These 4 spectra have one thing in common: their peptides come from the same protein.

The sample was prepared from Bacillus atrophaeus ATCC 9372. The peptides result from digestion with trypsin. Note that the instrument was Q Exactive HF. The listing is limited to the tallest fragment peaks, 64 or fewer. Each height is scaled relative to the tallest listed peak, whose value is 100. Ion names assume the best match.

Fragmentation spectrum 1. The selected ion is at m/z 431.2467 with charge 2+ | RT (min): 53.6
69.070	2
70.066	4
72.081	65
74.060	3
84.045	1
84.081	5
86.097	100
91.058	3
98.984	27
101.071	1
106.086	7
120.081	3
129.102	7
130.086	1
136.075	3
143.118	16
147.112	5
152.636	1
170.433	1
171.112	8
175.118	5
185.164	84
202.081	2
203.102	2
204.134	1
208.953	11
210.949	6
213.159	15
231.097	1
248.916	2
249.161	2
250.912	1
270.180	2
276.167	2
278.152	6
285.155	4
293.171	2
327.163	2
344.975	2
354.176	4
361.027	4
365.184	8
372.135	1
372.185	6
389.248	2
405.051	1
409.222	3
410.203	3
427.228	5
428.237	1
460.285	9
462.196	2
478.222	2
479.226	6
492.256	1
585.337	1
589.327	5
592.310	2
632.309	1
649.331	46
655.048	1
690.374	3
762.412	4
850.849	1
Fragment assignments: y1 147.112, y2 278.152, y3 365.184, y4 479.226, y5 592.310, y6 649.331, y7 762.412, b2 213.159, b3 270.180, y1-H2O 129.102, y1-NH3 130.086, y4-NH3 462.196, y6-NH3 632.309, a2 185.164, int. IG-CO 143.118, int. IG 171.112, int. NS 202.081, int. GIN 285.155, int. GINS 372.185, imm(V) 72.081, imm(K-NH3) 84.081, imm(L/I) 86.097
Best hit: VIGINSMK
Confidence in the match: 98%

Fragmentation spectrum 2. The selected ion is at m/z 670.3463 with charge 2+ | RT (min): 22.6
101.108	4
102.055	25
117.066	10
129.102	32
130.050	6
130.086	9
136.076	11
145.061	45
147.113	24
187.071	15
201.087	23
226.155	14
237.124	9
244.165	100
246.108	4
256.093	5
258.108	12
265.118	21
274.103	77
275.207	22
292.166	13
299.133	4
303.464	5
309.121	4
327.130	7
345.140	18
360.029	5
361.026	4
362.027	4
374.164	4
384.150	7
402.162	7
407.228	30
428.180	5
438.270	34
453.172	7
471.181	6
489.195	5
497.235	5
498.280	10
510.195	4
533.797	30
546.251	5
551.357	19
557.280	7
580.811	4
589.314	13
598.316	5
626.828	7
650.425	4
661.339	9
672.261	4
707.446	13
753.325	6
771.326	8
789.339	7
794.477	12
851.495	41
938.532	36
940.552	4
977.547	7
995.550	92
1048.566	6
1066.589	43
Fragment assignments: y1 147.113, y2 275.207, y3 438.270, y4 551.357, y5 650.425, y6 707.446, y7 794.477, y8 851.495, y9 938.532, y10 995.550, y10++ 498.280, y11 1066.589, y11++ 533.797, y12++ 598.316, y13++ 626.828, b2 145.061, b3 274.103, b4 345.140, b5 402.162, b6 489.195, b10 789.339, y1-H2O 129.102, y1-NH3 130.086, y10-H2O 977.547, y12-H2O++ 589.314, b3-H2O 256.093, b4-H2O 327.130, b5-H2O 384.150, b6-H2O 471.181, b9-H2O 672.261, b10-H2O 771.326, a2 117.066, a3 246.108, a5 374.164, precursor-H2O++ 661.339, int. GE 187.071, int. EA 201.087, int. GEA 258.108, int. YK 292.166, imm(K) 101.108, imm(E) 102.055, imm(Y) 136.076
Best hit: SGEAGSGSGVIYKK
Confidence in the match: 99%

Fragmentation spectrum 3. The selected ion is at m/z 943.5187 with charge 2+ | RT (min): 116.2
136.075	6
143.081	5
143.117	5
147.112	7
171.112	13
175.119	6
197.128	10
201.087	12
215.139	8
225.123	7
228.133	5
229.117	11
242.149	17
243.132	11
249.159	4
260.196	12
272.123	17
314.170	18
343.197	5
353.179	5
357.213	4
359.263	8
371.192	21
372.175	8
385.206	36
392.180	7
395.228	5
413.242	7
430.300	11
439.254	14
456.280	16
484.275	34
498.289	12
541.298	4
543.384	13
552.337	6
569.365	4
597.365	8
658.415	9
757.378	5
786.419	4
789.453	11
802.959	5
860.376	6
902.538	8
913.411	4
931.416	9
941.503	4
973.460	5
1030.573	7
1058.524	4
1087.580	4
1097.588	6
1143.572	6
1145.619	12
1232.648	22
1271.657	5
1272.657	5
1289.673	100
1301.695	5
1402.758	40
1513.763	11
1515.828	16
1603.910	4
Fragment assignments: y1 147.112, y2 260.196, y3 359.263, y4 430.300, y5 543.384, y6 658.415, y7 789.453, y8 902.538, y10 1145.619, y11 1232.648, y12 1289.673, y13 1402.758, y14 1515.828, b2 171.112, b3 242.149, b4 371.192, b5 484.275, b11 1097.588, y12-H2O 1271.657, y12-NH3 1272.657, b4-H2O 353.179, a2 143.117, a4 343.197, a5 456.280, int. AA 143.081, int. AE 201.087, int. DL 229.117, int. AAE 272.123, int. AEL 314.170, int. AAEL 385.206
Best hit: VAAELIGSDQLMDLAVLK
Confidence in the match: 99%
Likely interfering peptide: EIELPEPVSNGFPDVDTSIHFDVLR (3+, m/z 942.47): y1 175.119, b2 243.132, b3 372.175, y6 786.419, y9 1087.580, y13 1513.763

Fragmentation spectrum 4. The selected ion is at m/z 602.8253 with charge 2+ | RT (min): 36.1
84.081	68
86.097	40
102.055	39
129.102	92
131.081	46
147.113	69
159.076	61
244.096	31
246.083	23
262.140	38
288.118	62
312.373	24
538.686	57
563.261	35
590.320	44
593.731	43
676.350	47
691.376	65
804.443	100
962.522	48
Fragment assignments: y1 147.113, y2 262.140, y5 563.261, y6 676.350, y7 804.443, b2 159.076, b3 288.118, y1-H2O 129.102, a2 131.081, imm(K-NH3) 84.081, imm(L/I) 86.097, imm(E) 102.055
Best hit: SAEIKLTEADK
Confidence in the match: 99%

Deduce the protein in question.
Membrane serine protease Do (BATR1942_18270, A0ABN3ZEK9).

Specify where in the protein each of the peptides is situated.
SGEAGSGSGVIYKK (102-115), VAAELIGSDQLMDLAVLK (145-162), VIGINSMK (252-259), SAEIKLTEADK (385-395).

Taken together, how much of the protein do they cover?
51 of the 398 residues, or 13%.